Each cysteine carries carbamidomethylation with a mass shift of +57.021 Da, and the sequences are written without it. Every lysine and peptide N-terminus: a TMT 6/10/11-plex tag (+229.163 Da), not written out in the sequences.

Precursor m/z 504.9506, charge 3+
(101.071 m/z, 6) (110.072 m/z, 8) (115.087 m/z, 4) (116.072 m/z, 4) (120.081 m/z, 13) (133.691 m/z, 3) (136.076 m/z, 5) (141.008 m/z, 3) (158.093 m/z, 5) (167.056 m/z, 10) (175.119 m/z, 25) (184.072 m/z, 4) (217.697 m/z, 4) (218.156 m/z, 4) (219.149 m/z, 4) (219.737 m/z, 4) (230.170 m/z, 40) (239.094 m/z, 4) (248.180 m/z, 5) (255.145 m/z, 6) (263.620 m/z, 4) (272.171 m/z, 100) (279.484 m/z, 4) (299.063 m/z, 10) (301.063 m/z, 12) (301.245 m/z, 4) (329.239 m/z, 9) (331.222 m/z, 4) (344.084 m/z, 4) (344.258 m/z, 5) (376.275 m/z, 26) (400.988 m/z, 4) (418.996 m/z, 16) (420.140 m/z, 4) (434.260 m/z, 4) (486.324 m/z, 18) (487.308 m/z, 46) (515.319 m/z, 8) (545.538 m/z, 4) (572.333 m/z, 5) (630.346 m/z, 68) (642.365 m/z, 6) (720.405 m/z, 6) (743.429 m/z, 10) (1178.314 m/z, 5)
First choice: VWDLQAALDPR
Estimated confidence: secure, 99%
PTMs: only the fixed ones
Chemical formula: C66[13C]4H110N17[15N]O19
Calculated monoisotopic mass: 1511.8299 Da
Error: +0.0 ppm
Share of listed intensity explained: 51%
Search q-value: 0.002
Measured neutral mass: 1511.830 Da
Order taken from the database: Q5-D9
Peak identities:
immonium Q: 101.071
y1-NH3: 158.093
y1: 175.119
cleaved tag: 230.170
y2-NH3: 255.145
y2: 272.171
a1: 301.245
b1: 329.239
b2: 515.319
b3: 630.346
b4: 743.429

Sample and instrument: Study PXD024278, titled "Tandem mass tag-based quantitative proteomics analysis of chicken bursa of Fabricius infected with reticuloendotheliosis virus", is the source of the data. Source organism: Gallus gallus. Experimental condition: strain: specific-pathogen-free chicken; material: bursa of Fabricius; fraction: 5. Peptides were produced with trypsin as the protease. Instrument used: Q Exactive Plus. Fragmentation used: HCD.